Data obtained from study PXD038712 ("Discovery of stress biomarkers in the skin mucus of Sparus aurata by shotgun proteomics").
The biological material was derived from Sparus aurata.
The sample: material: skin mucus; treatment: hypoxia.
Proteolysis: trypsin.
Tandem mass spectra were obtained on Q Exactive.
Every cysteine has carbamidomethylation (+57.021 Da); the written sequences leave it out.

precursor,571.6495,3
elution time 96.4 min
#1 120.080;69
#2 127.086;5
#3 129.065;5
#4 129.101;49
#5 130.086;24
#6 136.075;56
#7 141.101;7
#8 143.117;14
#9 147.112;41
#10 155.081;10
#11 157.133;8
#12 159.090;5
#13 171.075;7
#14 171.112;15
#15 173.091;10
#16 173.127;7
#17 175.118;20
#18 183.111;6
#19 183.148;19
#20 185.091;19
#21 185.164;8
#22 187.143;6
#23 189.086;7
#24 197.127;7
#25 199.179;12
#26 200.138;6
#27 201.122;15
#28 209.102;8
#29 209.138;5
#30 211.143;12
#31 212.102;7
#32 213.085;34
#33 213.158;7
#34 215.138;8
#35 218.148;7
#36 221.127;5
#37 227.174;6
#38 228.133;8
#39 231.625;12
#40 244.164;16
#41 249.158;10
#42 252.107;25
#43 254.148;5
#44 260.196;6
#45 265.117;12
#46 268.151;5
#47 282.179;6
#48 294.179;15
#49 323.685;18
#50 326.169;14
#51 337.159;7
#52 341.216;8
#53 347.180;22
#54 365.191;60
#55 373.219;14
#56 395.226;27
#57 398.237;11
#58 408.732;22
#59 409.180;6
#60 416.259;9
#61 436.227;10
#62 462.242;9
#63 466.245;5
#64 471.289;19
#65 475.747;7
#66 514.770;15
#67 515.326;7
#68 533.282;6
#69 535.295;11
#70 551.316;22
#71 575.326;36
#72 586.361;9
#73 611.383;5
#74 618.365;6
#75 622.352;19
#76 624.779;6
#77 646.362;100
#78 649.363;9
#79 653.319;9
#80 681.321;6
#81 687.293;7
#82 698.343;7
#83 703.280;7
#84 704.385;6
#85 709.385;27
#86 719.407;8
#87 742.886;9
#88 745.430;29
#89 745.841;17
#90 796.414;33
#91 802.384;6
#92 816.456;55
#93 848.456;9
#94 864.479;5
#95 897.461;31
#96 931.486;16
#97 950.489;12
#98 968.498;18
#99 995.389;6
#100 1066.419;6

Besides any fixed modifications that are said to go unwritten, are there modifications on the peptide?
Negative.

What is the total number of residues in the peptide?
17 residues.

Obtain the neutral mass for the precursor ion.
That works out to 1711.927 Da: (m/z − 1.00728) × 3.

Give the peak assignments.
147.112,y1 +K
294.179,y2 +F
395.226,y3 +T
551.316,y5 +GV
622.352,y6 +A
709.385,y7 +S
796.414,y8 +S
897.461,y9 +T
968.498,y10 +A
252.107,b2 +HN
365.191,b3 +I
462.242,b4 +P
231.625,b4²⁺
575.326,b5 +I
646.362,b6 +A
323.685,b6²⁺
745.430,b7 +V
373.219,b7²⁺
129.101,y1-H2O
130.086,y1-NH3
950.489,y10-H2O
475.747,y10-H2O²⁺
347.180,b3-H2O
618.365,a6
129.065,internal-AG
143.117,internal-AV-CO
155.081,internal-AT-H2O
171.075,internal-TS-H2O
171.112,internal-AV
173.091,internal-AT
173.127,internal-VT-CO
183.111,internal-VT-H2O
183.148,internal-IP-CO
189.086,internal-TS
200.138,internal-NI-CO
201.122,internal-VT
211.143,internal-IP
228.133,internal-NI
282.179,internal-PIA
120.080,F immonium

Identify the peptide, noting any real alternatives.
{"HNIPIAVATSSAGVTFK": "very strong"}